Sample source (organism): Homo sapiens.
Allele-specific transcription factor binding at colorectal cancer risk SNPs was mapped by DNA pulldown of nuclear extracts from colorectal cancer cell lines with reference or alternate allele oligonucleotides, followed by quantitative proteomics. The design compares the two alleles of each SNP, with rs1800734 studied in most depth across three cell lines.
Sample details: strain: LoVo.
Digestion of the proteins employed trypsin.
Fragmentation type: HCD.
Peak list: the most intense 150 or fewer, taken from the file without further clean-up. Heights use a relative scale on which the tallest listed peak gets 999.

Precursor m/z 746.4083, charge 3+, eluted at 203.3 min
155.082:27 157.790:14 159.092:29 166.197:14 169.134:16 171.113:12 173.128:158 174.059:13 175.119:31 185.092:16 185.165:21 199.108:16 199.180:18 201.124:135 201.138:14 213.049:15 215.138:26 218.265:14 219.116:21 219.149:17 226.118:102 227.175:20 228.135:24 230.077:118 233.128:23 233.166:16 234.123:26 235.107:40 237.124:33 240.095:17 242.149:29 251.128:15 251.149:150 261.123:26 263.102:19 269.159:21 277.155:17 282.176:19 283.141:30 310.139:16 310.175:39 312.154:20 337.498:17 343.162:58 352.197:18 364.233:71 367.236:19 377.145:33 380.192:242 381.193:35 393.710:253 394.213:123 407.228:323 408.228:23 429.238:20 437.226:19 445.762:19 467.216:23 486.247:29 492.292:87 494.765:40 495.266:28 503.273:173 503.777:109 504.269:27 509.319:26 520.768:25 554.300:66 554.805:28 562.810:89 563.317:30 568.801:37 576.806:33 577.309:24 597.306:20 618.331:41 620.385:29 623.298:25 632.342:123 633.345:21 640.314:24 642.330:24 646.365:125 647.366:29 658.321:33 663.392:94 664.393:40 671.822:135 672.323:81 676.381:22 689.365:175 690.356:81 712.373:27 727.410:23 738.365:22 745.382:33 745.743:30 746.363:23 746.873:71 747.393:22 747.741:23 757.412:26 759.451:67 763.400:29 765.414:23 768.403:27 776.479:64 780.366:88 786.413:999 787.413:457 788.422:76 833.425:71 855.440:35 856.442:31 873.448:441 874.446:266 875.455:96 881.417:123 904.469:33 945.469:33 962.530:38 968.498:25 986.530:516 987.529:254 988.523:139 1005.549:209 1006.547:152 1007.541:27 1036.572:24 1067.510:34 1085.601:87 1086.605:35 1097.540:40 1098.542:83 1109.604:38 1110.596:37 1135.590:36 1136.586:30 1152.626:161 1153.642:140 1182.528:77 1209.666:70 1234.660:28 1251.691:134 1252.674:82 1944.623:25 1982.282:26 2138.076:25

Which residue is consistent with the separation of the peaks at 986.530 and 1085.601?
The match is valine (V): gap 99.071, residue mass 99.068.

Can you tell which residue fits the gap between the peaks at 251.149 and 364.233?
For a gap of 113.084, the match is leucine or isoleucine (L/I), with residue mass 113.084.

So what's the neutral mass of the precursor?
2236.203 Da, which is the difference m/z − 1.00728 multiplied by 3.

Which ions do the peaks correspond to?
786.413 (y7), 986.530 (y9), 787.413 (y7 13C), 873.448 (y8), 407.228 (y3), 874.446 (y8 13C), 987.529 (y9 13C), 393.710 (y7++), 380.192 (int(PGPQ)), 1005.549 (b8), 689.365 (y6), 503.273 (b8++), 1152.626 (b9), 173.128 (int(LS-CO)), 1006.547 (b8 13C), 251.149 (b2), 201.124 (int(LS)), 1251.691 (b10), 646.365 (b5-NH3), 632.342 (y5), 394.213 (y7++ 13C), 230.077 (int(ND)), 503.777 (b8++ 13C), 226.118 (int(PQ)), 875.455 (y8 13C2), 663.392 (b5), 1085.601 (y10), 492.292 (b4), 788.422 (y7 13C2), 364.233 (b3), 759.451 (b6-NH3), 776.479 (b6), 343.162 (int(IND)), 664.393 (b5 13C), 235.107 (int(DF-CO)), 494.765 (b8-NH3++), 310.175 (y2), 1135.590 (b9-NH3), 1086.605 (y10 13C), 855.440 (y8-H2O), 381.193 (int(PGPQ) 13C), 576.806 (b9++), 377.145 (int(NDF)), 856.442 (y8-H2O 13C), 1136.586 (b9-NH3 13C), 283.141 (int(GPQ)), 647.366 (b5-NH3 13C), 242.149 (int(LQ)), 1234.660 (b10-NH3), 495.266 (b8-NH3++ 13C), 155.082 (int(PG)), 261.123 (int(PY)), 577.309 (b9++ 13C), 228.135 (int(IN)), 408.228 (y3 13C), 233.128 (int(PY-CO)), 633.345 (y5 13C), 263.102 (int(DF)), 445.762 (b7++), 437.226 (y8++), 185.092 (int(SP))

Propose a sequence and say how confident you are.
LHLQK(carb)INDFVLSPGPQPYK
How sure: 99%

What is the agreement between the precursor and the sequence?
Calculation gives m/z 746.4074, hence an error of +1.2 ppm.

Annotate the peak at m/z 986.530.
The signal at m/z 986.530 is annotated y9: the last 9 residues (LSPGPQPYK), charge 1+.